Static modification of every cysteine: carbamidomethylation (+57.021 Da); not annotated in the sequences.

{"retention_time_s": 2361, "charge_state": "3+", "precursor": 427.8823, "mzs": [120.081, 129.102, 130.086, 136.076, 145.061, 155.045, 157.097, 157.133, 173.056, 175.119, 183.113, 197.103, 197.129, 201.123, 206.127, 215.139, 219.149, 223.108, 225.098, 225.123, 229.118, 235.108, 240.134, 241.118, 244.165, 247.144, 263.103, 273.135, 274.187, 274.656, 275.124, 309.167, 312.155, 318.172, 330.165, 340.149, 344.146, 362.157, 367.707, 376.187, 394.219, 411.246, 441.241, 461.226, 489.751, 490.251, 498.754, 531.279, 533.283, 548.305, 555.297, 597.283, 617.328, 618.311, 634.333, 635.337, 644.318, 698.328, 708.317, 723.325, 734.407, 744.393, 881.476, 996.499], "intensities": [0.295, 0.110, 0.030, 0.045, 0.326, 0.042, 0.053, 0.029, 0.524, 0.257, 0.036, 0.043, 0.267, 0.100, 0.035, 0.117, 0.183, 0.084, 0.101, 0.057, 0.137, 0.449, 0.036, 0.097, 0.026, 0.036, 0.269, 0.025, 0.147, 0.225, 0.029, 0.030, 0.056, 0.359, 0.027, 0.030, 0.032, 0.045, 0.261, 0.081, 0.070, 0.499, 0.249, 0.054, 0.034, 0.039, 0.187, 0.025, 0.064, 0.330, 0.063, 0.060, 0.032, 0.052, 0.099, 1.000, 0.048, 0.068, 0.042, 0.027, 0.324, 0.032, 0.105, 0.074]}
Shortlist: {"[Carbamyl]-ELDFVSHHVR": 0.99}
Mods: carbamylation on the N-terminus
Backbone bonds with an ion: 9 of 9
Source protein: Nucleobindin-1 (NUCB1, Q02818)
Location: 88-97
Protein's organism: Homo sapiens
Precursor neutral mass: 1280.625 Da
Stretches of unproven order: none
Matched peaks:
120.081  immonium F
145.061  a(1)+
173.056  b(1)+
175.119  y(1)+
197.103  internal SH-CO
201.123  internal LD-CO
206.127  y(3)++
219.149  internal FV-CO
225.098  internal SH
229.118  internal LD
235.108  internal DF-CO
247.144  internal FV
263.103  internal DF
274.187  y(2)+
274.656  y(4)++
275.124  internal HH
309.167  y(5)-H2O++
318.172  y(5)++
344.146  internal SHH-H2O
362.157  internal SHH
367.707  y(6)++
376.187  internal LDF
394.219  y(3)-NH3+
411.246  y(3)+
441.241  y(7)++
461.226  internal VSHH
489.751  y(8)-H2O++
490.251  y(8)-H2O++ isotope
498.754  y(8)++
531.279  y(4)-NH3+
548.305  y(4)+
555.297  y(9)++
617.328  y(5)-H2O+
618.311  y(5)-NH3+
635.337  y(5)+
734.407  y(6)+
881.476  y(7)+
996.499  y(8)+

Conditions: Sample source (organism): Homo sapiens. Sample conditions: clinical group: histologically normal; time: adult; material: monocytes; extract: basic reversed-phase peptide fractionation; method: basic reversed-phase fractionation, LTQ Orbitrap Elite; fraction: 07. For digestion, trypsin was used. The spectra were recorded with HCD fragmentation.